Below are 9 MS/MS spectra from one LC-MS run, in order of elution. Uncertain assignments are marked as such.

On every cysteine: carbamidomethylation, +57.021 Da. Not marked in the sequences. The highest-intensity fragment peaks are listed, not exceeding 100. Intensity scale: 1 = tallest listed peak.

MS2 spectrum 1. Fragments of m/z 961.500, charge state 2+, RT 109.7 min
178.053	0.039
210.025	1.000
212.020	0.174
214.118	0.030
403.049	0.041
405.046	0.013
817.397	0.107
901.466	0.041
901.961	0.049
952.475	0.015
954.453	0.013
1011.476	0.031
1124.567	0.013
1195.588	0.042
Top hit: VNVNGGAIALGHPIGASGCR isolated at M+2
P(correct): 75%
Other candidates: VNVNGGAIAIGHPIGASGCR isolated at M+2 [10%]
These differ only by I and L, which have the same mass.
Observed mass: 1920.985 Da (M+2 peak)
Ion assignments (top candidate):
mz,ion
817.397,y8
901.961,y19-H2O++
1195.588,y12
1011.476,y10
214.118,b2
1124.567,y11
954.453,y9

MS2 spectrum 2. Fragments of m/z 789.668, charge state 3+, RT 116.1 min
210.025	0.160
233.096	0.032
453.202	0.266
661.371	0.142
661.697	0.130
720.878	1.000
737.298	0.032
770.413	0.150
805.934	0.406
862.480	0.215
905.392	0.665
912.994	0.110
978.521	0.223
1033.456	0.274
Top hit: MNAEDPDVGTGM[Oxidation]VGAPACGDVMR isolated at M+1
P(correct): 35%
Other candidates: M[Oxidation]NAEDPDVGTGMVGAPACGDVMR isolated at M+1 [25%]
The peaks do not settle the modification site.
Observed mass: 2365.982 Da (M+1 peak)
Ion assignments (top candidate):
mz,ion
905.392,y8
1033.456,y10
453.202,y8++
737.298,y6

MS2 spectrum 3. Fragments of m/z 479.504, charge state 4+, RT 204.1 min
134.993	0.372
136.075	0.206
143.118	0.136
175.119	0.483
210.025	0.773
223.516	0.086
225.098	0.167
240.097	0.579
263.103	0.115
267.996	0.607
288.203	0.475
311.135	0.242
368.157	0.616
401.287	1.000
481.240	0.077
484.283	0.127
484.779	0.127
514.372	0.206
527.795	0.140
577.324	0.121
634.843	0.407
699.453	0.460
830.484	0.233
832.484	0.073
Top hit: EQAGLFDVSHMGQIILR isolated at M+1
P(correct): 99%
Molecular formula: C84H136N24O25S; Bonds covered: 10 of 16; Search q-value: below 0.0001; Observed mass: 1913.987 Da (M+1 peak)
Ion assignments:
mz,ion
401.287,y3
368.157,b4-H2O
240.097,b2-H2O
175.119,y1
288.203,y2
699.453,y6
634.843,y11++
311.135,b3-H2O
830.484,y7
514.372,y4
225.098,int. SH
527.795,y9++
484.283,y8++
577.324,y10++
263.103,int. FD
481.240,b5-H2O

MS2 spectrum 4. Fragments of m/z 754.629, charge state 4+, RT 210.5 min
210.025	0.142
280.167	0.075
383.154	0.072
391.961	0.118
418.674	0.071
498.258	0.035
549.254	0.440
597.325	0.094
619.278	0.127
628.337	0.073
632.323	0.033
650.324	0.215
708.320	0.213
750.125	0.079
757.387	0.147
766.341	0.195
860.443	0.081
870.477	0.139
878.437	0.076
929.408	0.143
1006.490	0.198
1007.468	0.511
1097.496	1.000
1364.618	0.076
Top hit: KTAEDYLGEPVTEAVITVPAYFNDSQR isolated at M+2
P(correct): 90%
Molecular formula: C134H205N33O46; Bonds covered: 7 of 26; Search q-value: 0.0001; Observed mass: 3014.487 Da (M+2 peak)
Ion assignments:
mz,ion
1097.496,y9
1007.468,b9
549.254,y9++
708.320,b6
766.341,y6
929.408,y7
619.278,y5
597.325,int. PVTEAV
878.437,b8
498.258,int. PVTEA

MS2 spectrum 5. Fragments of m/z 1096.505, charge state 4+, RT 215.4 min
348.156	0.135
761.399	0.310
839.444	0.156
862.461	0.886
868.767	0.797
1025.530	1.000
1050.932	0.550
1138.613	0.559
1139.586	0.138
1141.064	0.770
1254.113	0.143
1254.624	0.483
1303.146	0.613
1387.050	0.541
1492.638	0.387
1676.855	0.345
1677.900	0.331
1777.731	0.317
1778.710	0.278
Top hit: DLWYHEATKDAGDDCPPEPMEAEDPLFILYTSGSTGKPK isolated at M+2
P(correct): 40%
Other candidates: DLWYHEATDKAGDDCPPEPMEAEDPLFILYTSGSTGKPK isolated at M+2 [15%]
The fragments do not clearly separate these candidates.
Observed mass: 4381.991 Da (M+2 peak)
Ion assignments (top candidate):
mz,ion
1025.530,y10
862.461,y9
868.767,y24+++
1141.064,y21++
1138.613,y11
1050.932,b18++
1387.050,b24++
1254.624,y23++ isotope
1777.731,b15
1254.113,y23++

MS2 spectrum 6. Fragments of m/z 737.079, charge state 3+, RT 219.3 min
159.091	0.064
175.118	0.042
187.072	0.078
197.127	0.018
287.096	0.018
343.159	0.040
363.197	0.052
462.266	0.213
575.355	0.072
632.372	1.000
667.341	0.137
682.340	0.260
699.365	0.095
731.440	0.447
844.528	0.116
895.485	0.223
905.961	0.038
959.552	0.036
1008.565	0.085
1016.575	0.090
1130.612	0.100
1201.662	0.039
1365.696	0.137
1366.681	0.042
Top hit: LN[Deamidated]NISGVPVLANGDLVGIVTSR
P(correct): 50%
Other candidates: LNN[Deamidated]ISGVPVLANGDLVGIVTSR [45%]
The peaks do not settle the modification site.
Observed mass: 2208.215 Da
Ion assignments (top candidate):
mz,ion
632.372,y6
731.440,y7
682.340,b7-NH3
895.485,b9
462.266,y4
1365.696,b14
844.528,y8
1130.612,y11
699.365,b7
1016.575,y10
1008.565,b10
575.355,y5
363.197,y3
175.118,y1
343.159,b3
1201.662,y12
959.552,y9
287.096,int. NGD
197.127,int. VP

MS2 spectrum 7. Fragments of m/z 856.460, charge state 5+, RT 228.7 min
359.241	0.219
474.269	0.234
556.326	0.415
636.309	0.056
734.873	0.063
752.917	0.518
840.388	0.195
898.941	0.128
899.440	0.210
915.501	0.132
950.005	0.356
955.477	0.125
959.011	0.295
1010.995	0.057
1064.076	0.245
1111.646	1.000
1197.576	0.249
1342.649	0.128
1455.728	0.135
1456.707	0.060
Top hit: IRGAGLDVFVHEPLPIDSPLLQLDNVVATPHIGSATEETR isolated at M+1
P(correct): 60%
Observed mass: 4277.264 Da (M+1 peak)
Ion assignments:
mz,ion
752.917,b14++
950.005,b18-H2O++
959.011,b18++
1197.576,y11
1064.076,b20++
899.440,y17++ isotope
915.501,b17++
898.941,y17++
955.477,y18++
734.873,y14++
1010.995,y19-NH3++

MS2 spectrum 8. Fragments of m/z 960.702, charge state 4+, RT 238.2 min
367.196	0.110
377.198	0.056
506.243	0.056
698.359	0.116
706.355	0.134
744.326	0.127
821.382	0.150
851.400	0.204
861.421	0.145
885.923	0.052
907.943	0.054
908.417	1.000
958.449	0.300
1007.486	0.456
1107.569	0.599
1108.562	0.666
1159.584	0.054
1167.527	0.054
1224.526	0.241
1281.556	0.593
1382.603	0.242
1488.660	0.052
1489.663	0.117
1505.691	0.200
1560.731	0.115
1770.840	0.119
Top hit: AQNAVLVAHYYCDPVIQALAEETGGCVSDSLEMAR isolated at M+2
P(correct): 85%
Molecular formula: C163H257N45O56S3; Bonds covered: 13 of 34; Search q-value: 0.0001; Observed mass: 3838.779 Da (M+2 peak)
Ion assignments:
mz,ion
908.417,y8
1281.556,y12
1007.486,y9
1382.603,y13
1224.526,y11
851.400,b15++
1505.691,b13
821.382,y7
706.355,y6
744.326,b13-H2O++
1489.663,b13-NH3 isotope
506.243,y4
377.198,y3
907.943,b16++
1167.527,y10
1488.660,b13-NH3

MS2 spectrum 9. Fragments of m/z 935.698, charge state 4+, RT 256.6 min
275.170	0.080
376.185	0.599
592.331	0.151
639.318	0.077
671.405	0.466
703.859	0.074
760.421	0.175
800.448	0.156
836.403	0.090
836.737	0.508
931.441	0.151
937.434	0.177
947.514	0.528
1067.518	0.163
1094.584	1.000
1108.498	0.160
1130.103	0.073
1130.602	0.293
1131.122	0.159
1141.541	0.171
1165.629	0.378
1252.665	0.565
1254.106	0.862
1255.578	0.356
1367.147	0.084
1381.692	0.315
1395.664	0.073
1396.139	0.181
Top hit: STGIGDTVFAGPEPEFFIFDEVKFHSDISGSMFK isolated at M+1
P(correct): 60%
Observed mass: 3738.763 Da (M+1 peak)
Ion assignments:
mz,ion
1254.106,y21++
376.185,int. IFD
836.737,y21+++ isotope
1255.578,y11
937.434,y16++
1067.518,y18++
1108.498,y10
931.441,b10-H2O
836.403,y21+++
1367.147,y23++
1395.664,y24++

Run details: The sample comes from Pseudomonas putida KT2440. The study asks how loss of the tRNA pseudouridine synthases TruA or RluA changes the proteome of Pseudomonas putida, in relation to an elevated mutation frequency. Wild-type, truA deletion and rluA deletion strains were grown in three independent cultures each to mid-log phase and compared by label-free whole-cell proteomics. Protein digestion was performed with trypsin. Instrument | LTQ Orbitrap XL.